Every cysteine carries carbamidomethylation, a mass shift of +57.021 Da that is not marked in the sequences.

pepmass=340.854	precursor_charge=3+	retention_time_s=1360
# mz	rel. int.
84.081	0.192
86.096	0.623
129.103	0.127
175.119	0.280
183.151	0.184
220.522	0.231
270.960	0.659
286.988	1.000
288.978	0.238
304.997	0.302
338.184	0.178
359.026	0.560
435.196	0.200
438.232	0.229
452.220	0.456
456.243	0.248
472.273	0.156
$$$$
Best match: KPETINYR 99%
Elemental formula: C45H73N13O14
Bonds covered: 4 of 7
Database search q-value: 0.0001
Order not fixed by the main ion series: K1-T4
Marked peaks: y1 +R at 175.12, y2 +Y at 338.18, y3 +N at 452.22, b4 at 456.24, y3-17 at 435.20, b4-18 at 438.23, Imm-K-17 at 84.08, Imm-L/I at 86.10

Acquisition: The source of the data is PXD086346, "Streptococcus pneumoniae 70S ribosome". The sample was prepared from Streptococcus pneumoniae TIGR4. Sample details: strain: TIGR4; material: purified 70S ribosome; extract: in-gel trypsin digest, three gel slices. Proteins were subjected to digestion with trypsin. Instrument = Q Exactive HF.